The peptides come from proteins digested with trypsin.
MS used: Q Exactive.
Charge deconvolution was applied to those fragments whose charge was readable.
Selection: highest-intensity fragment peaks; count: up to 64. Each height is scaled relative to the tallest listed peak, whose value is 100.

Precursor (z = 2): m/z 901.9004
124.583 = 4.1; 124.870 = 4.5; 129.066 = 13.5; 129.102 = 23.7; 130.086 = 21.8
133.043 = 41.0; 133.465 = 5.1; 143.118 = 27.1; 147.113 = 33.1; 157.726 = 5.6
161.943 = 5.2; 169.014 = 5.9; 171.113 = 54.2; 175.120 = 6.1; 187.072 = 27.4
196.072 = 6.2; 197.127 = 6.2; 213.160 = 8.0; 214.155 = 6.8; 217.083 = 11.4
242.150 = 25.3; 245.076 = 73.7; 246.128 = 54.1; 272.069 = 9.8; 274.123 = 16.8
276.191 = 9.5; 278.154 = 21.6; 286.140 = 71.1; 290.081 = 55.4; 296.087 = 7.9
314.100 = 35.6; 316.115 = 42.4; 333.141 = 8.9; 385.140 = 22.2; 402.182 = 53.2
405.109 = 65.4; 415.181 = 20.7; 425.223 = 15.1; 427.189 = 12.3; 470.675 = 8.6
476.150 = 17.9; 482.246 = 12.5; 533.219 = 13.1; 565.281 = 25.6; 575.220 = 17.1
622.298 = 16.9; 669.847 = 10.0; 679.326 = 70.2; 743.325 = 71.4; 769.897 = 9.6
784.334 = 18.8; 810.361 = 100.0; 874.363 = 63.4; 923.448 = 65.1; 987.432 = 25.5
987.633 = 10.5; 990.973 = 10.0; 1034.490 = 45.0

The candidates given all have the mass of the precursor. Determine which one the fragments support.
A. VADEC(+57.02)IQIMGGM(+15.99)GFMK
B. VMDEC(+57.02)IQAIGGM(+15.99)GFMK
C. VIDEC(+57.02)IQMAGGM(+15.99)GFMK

A

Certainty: 98%
Ions assigned:
ion	m/z
y8-CH4SO	810.361
y7	743.325
b3	286.140
y7-CH4SO	679.326
internal DEC(+57.02)	405.109
y9-CH4SO	923.448
y8	874.363
b2	171.113
internal C(+57.02)IQ	402.182
internal ADE	316.115
imm. C(cam)	133.043
y1	147.113
a2	143.118
y5-CH4SO	565.281
y9	987.432
y1-H2O	129.102
y1-NH3	130.086
y2	278.154
b4	415.181
b5	575.220
y3	425.223
y4	482.246